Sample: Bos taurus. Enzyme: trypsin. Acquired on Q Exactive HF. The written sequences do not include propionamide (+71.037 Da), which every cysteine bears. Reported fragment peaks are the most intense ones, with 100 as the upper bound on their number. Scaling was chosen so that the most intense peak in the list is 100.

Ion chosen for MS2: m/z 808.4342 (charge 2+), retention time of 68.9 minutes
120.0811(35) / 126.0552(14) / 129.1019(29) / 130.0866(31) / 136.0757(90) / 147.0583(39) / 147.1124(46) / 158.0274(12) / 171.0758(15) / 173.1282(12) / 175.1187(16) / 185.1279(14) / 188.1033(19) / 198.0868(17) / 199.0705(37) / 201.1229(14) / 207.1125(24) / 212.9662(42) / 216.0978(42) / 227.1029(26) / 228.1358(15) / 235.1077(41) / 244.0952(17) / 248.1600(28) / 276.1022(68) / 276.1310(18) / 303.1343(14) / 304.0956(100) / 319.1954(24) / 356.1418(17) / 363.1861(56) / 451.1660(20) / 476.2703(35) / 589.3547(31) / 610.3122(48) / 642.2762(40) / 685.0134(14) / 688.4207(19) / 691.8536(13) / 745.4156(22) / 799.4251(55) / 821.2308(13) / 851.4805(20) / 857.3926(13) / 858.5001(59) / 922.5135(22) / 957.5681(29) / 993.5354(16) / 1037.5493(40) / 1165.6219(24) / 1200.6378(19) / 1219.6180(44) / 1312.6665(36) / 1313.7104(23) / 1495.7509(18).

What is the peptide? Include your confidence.
  QSSLNEVIQNLAATK 0.99

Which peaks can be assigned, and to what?
129.10 -> y1-H2O; 130.09 -> y1-NH3; 147.11 -> y1; 188.10 -> a2; 198.09 -> b2-H2O; 199.07 -> b2-NH3; 216.10 -> b2; 248.16 -> y2; 319.20 -> y3; 642.28 -> b6-NH3; 745.42 -> y7; 799.43 -> p-H2O 2+; 858.50 -> y8; 957.57 -> y9; 1200.64 -> y11

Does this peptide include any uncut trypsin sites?
No missed cleavages.

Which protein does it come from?
Glycine N-acyltransferase (GLYAT, Q2KIR7), residues 107 to 121 (shared; other genes: 1).

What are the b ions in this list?
b2.